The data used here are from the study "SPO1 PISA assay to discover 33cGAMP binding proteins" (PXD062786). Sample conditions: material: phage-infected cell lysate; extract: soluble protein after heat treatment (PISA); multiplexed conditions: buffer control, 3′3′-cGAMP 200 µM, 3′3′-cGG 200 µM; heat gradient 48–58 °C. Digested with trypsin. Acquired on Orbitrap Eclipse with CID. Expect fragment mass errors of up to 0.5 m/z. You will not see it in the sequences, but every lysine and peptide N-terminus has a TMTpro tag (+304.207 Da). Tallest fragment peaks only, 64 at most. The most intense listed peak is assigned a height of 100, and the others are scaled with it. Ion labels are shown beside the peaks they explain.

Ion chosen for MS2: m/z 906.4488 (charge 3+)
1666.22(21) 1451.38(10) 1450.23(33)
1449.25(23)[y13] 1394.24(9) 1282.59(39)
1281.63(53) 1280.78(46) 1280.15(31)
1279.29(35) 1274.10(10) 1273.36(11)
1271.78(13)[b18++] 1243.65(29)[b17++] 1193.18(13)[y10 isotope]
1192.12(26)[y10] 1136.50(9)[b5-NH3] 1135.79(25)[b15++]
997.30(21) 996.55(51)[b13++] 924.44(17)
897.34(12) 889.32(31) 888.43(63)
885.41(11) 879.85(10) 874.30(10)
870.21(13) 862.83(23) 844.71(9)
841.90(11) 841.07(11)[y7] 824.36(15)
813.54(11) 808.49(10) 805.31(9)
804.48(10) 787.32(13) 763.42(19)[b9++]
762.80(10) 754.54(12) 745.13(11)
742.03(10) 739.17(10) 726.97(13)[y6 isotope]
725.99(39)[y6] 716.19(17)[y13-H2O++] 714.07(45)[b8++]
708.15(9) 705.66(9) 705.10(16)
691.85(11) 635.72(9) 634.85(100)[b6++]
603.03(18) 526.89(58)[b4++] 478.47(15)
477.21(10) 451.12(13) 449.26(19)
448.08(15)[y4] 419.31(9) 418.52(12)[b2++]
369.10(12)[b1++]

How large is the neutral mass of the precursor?
2716.325 Da. Working: subtract the proton mass 1.00728 from the m/z, then multiply by 3.

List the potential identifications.
KVTDTDGTVTSYDYDSEGR
Assignment confidence: almost certain, 99%

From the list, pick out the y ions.
y4, y6, y7, y10 and y13.

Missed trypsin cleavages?
The chain stayed uncut after K1, which makes 1.